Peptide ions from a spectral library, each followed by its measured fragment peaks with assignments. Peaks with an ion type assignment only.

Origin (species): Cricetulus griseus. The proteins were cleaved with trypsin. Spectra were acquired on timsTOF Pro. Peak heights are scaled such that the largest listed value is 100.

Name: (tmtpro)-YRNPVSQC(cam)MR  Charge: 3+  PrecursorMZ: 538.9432
136.077; 100 <imm Y>
369.716; 2 <b3^2>
440.288; 6 <a1>
511.294; 2 <b6^2>
533.259; 2 <parent-NH3^3>
577.216; 9 <y4-NH3>
624.386; 7 <b2>
681.275; 28 <y5>
721.389; 13 <b3-NH3>
780.354; 11 <y6>
877.402; 33 <y7>
974.418; 3 <y8-NH3>
991.440; 13 <y8>
Match confidence: confident

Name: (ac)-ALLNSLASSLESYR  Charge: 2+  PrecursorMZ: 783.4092
136.076; 46 <imm Y>
158.093; 24 <y1-NH3>
215.140; 3 <internal LE-CO>
227.141; 37 <b2>
243.132; 3 <internal LE>
246.110; 1 <internal ASS>
312.227; 3 <a3>
340.225; 14 <b3>
341.221; 6 <internal LLN>
417.196; 1 <internal SSLE>
425.216; 8 <y3>
428.249; 3 <internal LLNS>
454.268; 7 <b4>
523.285; 16 <b5-H2O>
536.245; 2 <y4-H2O>
537.235; 3 <y4-NH3>
541.295; 14 <b5>
554.258; 11 <y4>
636.376; 3 <b6-H2O>
637.366; 6 <b6-NH3>
667.340; 7 <y5>
670.338; 2 <y12^2>
708.387; 2 <b7-NH3>
754.371; 23 <y6>
824.385; 3 <y7-NH3>
841.403; 60 <y7>
894.430; 4 <y8-H2O>
912.440; 100 <y8>
1025.525; 33 <y9>
1112.558; 39 <y10>
1208.590; 3 <y11-H2O>
1209.576; 14 <y11-NH3>
1226.602; 42 <y11>
1322.669; 1 <y12-NH3>
1323.672; 1 <y12-NH3+i>
1339.690; 1 <y12>
Match confidence: confident